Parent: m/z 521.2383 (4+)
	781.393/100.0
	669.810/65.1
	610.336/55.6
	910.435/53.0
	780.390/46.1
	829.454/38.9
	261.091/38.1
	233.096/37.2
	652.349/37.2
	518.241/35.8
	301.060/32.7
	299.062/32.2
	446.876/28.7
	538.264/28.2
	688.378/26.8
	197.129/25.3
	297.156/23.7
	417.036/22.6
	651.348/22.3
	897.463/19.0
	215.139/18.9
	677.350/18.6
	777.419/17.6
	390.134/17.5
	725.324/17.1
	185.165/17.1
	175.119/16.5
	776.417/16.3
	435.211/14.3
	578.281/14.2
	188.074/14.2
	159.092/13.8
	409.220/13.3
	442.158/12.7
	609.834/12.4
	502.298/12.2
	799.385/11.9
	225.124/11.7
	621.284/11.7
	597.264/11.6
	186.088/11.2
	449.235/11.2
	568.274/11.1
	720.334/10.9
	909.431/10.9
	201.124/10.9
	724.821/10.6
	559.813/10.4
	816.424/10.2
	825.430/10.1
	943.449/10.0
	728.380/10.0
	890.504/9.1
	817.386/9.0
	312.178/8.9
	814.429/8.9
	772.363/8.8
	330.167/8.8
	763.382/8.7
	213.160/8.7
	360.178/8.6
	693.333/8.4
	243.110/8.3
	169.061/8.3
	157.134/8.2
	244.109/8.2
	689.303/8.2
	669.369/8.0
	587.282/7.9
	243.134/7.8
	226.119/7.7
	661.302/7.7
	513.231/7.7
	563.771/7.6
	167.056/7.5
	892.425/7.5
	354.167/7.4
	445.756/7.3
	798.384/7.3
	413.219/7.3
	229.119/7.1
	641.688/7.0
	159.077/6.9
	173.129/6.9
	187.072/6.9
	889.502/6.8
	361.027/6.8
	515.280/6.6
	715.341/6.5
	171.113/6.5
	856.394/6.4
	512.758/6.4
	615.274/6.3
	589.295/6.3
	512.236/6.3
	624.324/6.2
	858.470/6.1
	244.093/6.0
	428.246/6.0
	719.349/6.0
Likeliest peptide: ELEGWEPDDNPMQEHKK
Estimated confidence: 90%
Other candidates: -
Modified residues: none | Elemental formula: C89H132N24O32S | Calculated monoisotopic mass: 2080.9160 Da | Mass error: +3.9 ppm | Backbone bonds with an ion: 7 of 16 | Precursor neutral mass: 2080.924 Da
Peak labels: 669.369 y5, 897.463 y7, 449.235 y7(2+), 563.771 y9(2+), 621.284 y10(2+), 669.810 y11(2+), 446.876 y11(3+), 243.134 b2, 615.274 b5, 652.349 y5-NH3, 661.302 y11-NH3(2+), 725.324 y12-H2O(2+), 225.124 b2-H2O, 354.167 b3-H2O, 597.264 b5-H2O, 215.139 a2, 587.282 a5, 442.158 int PDDN, 159.092 imm(W)
Probable co-eluting peptide: MEEIESFR, charge 2, m/z 520.74; its peaks: 175.119 y1, 261.091 b2, 390.134 b3, 409.220 y3, 538.264 y4, 651.348 y5, 780.390 y6, 909.431 y7

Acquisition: The specimen is from Cricetulus griseus. Sample details: strain: CHO-K1GS (non-antibody producing); material: cell pellet; medium: CD FortiCHO with 4 mM L-glutamine; treatment: cycloheximide before harvest; dose: 100 µg/ml for 5 min; time: 96 h (exponential phase). Proteins were subjected to digestion with trypsin. Data were collected with HCD fragmentation on Orbitrap Eclipse.